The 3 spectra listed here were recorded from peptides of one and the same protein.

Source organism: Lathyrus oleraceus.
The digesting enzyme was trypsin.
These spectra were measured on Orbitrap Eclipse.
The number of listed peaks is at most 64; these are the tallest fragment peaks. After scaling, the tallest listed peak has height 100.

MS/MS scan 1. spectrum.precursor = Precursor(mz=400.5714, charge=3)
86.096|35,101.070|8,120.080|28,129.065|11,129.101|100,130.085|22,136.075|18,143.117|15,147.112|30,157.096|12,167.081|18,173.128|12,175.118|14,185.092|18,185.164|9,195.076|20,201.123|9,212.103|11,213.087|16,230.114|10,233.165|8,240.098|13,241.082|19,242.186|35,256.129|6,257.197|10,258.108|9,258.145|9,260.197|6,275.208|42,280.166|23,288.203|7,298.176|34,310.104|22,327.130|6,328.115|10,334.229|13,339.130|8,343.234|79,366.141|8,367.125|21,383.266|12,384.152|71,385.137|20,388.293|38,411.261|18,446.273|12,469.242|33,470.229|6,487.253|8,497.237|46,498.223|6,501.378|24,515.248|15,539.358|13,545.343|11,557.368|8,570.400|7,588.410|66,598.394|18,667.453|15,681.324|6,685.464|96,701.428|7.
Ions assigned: y1+ 147.112 | y2+ 275.208 | y3+ 388.293 | y4+ 501.378 | y5+ 588.410 | y6+ 685.464 | y6++ 343.234 | b2+ 258.108 | b5+ 515.248 | y1-H2O+ 129.101 | y1-NH3+ 130.085 | y2-H2O+ 257.197 | y5-H2O+ 570.400 | y6-H2O+ 667.453 | y6-H2O++ 334.229 | b2-H2O+ 240.098 | b2-NH3+ 241.082 | b3-H2O+ 327.130 | b3-NH3+ 328.115 | b4-H2O+ 384.152 | b4-NH3+ 385.137 | b5-H2O+ 497.237 | b5-NH3+ 498.223 | b7-H2O+ 681.324 | a1+ 101.070 | a2+ 230.114 | a5+ 487.253 | int. PS-CO 157.096 | int. PS-H2O 167.081 | int. SI-CO 173.128 | int. PS 185.092 | int. SI 201.123 | int. LK 242.186 | int. SGL 258.145 | int. LPS-H2O 280.166 | int. LPS 298.176 | int. LPSI 411.261 | int. PSILK 539.358 | L/I immonium 86.096
What it could be:
  QESGLPSILKK: firm, 99%

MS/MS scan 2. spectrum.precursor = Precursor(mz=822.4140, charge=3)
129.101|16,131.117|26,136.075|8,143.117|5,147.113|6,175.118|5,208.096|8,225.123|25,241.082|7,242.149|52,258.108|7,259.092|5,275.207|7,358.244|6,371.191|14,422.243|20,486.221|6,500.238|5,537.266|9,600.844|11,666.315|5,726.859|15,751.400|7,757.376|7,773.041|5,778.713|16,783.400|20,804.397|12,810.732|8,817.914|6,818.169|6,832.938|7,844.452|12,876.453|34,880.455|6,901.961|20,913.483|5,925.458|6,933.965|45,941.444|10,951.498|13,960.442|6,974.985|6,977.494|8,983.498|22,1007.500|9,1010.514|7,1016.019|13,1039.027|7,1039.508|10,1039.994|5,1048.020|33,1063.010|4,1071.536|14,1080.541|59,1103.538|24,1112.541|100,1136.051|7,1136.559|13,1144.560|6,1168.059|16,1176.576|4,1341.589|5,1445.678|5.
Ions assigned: y1+ 147.113 | y2+ 275.207 | y3+ 422.243 | y4+ 537.266 | y5+ 666.315 | y8+ 977.494 | y12++ 726.859 | y13++ 783.400 | y14++ 832.938 | y15++ 876.453 | y16++ 933.965 | y17++ 983.498 | y18++ 1048.020 | y19++ 1112.541 | y20++ 1176.576 | b2+ 242.149 | b3+ 371.191 | b4+ 500.238 | y1-H2O+ 129.101 | y3-CH4SO+ 358.244 | y13-CH4SO++ 751.400 | y15-CH4SO++ 844.452 | y16-CH4SO++ 901.961 | y16-NH3++ 925.458 | y17-CH4SO++ 951.498 | y17-NH3++ 974.985 | y18-CH4SO++ 1016.019 | y18-NH3++ 1039.508 | y19-CH4SO++ 1080.541 | y19-H2O++ 1103.538 | y20-NH3++ 1168.059 | b2-NH3+ 225.123 | int. EE-H2O 241.082 | int. QE 258.108 | int. EE 259.092 | int. QEEV 486.221
What it could be:
  LQEEVDSVLGDRFPTIEDM[+15.9949]KK: firm, 99%

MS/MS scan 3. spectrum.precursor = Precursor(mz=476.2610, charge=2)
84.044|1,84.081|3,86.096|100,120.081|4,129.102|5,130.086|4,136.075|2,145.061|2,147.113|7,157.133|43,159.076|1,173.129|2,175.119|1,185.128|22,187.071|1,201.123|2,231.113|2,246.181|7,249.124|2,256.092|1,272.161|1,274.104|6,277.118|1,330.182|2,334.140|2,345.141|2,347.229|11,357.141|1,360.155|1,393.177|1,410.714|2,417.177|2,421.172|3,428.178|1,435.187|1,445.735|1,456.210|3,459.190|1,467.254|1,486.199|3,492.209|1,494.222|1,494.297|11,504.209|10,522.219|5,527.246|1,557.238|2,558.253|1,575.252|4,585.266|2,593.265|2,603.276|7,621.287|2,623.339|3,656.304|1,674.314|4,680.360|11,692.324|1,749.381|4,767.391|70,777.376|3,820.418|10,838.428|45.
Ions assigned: y1+ 147.113 | y2+ 246.181 | y3+ 347.229 | y4+ 494.297 | y5+ 623.339 | y6+ 680.360 | y7+ 767.391 | y8+ 838.428 | b2+ 185.128 | b3+ 272.161 | y1-H2O+ 129.102 | y1-NH3+ 130.086 | y7-H2O+ 749.381 | y8-H2O+ 820.418 | y8-H2O++ 410.714 | a2+ 157.133 | precursor-H2O++ 467.254 | int. SG 145.061 | int. AS 159.076 | int. TV-CO 173.129 | int. GE 187.071 | int. TV 201.123 | int. FT-H2O 231.113 | int. FT 249.124 | int. SGE-H2O 256.092 | int. SGE 274.104 | int. EF 277.118 | int. GEF 334.140 | int. ASGE 345.141 | int. SGEF 421.172 | int. GEFT 435.187 | E-H2O immonium 84.044 | K-NH3 immonium 84.081 | L/I immonium 86.096 | F immonium 120.081
What it could be:
  IASGEFTVK: firm, 99%

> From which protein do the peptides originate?
Protein LUTEIN DEFICIENT 5, chloroplastic (KIW84_033458, A0A9D4XWY2, Pisum sativum).

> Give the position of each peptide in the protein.
IASGEFTVK (96-104), QESGLPSILKK (105-115), LQEEVDSVLGDRFPTIEDMKK (427-447).

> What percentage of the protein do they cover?
Of the 633 residues in the protein, the peptides cover 41, or 6%.